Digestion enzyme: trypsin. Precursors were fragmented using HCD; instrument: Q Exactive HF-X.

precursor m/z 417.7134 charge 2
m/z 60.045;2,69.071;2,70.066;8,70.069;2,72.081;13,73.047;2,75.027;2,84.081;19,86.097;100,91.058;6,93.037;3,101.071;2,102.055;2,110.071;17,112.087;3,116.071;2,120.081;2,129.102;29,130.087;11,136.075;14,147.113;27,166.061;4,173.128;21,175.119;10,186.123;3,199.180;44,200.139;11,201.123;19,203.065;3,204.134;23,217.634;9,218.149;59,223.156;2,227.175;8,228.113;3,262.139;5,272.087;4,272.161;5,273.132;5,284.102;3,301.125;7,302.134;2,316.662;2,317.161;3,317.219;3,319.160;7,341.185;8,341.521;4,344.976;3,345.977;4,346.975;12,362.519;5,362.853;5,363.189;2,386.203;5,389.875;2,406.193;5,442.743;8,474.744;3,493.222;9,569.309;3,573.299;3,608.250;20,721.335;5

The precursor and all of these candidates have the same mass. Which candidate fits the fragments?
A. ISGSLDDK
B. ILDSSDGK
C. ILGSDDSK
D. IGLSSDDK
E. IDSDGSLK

The peptide is ILDSSDGK (B). In terms of matched b and y ions, the counts are 4 for A, 8 for B, 4 for C, 3 for D and 2 for E.

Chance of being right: 99%
Ions assigned:
60.045  imm S
84.081  imm K-NH3
86.097  imm L/I
129.102  y1-H2O
130.087  y1-NH3
147.113  y1
186.123  y2-H2O
199.180  a2
203.065  int. DS
204.134  y2
227.175  b2
302.134  y3-NH3
319.160  y3
406.193  y4
493.222  y5
608.250  y6
721.335  y7